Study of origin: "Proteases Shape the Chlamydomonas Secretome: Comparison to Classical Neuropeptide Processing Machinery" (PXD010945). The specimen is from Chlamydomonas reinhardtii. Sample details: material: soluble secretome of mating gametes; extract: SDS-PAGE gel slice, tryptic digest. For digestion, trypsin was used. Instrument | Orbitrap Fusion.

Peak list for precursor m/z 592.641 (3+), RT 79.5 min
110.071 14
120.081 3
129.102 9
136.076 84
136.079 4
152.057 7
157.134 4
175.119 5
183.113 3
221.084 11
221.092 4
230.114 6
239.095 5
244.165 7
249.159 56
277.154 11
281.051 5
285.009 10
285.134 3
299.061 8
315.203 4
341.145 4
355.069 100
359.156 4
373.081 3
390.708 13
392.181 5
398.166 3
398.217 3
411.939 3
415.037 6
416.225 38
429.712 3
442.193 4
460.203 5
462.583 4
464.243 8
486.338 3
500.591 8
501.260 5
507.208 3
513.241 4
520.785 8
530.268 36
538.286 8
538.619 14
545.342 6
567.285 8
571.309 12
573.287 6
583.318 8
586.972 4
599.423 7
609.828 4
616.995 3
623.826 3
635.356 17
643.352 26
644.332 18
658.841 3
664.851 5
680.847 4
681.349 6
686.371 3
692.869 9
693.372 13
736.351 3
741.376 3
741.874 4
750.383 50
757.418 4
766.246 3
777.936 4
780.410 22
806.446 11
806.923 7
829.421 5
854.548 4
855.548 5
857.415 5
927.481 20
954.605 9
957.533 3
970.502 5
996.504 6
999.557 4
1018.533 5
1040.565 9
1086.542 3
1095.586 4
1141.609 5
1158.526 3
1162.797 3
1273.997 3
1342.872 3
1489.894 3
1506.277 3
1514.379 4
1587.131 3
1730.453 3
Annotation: 175.119 y(1) +R; 416.225 y(4) +PSG; 530.268 y(5) +N; 643.352 y(6) +L; 780.410 y(7) +H; 390.708 y(7)++; 927.481 y(8) +F; 464.243 y(8)++; 1040.565 y(9) +I; 520.785 y(9)++; 1141.609 y(10) +T; 571.309 y(10)++; 635.356 y(11)++ +K; 692.869 y(12)++ +D; 750.383 y(13)++ +D; 500.591 y(13)+++; 806.923 y(14)++ +L; 538.286 y(14)+++; 277.154 b(2) +YL; 392.181 b(3) +D; 507.208 b(4) +D; 736.351 b(6) +KT; 996.504 b(8) +IF; 567.285 b(9)++ +H; 623.826 b(10)++ +L; 680.847 b(11)++ +N; 398.217 y(4)-H2O; 513.241 y(5)-NH3; 741.376 y(13)-H2O++; 741.874 y(13)-NH3++; 249.159 a(2); 285.134 internal FH; 359.156 internal DDK; 460.203 internal DDKT; 110.071 imm(H); 120.081 imm(F); 136.076 imm(Y); 538.619 y(14)+++ isotope; 681.349 b(11)++ isotope; 693.372 y(12)++ isotope
Possible sequences:
- YLDDKTIFHLNPSGR	99%
Monoisotopic mass: 1774.9002 Da | Intensity explained: 59% | Bonds covered: 12 of 14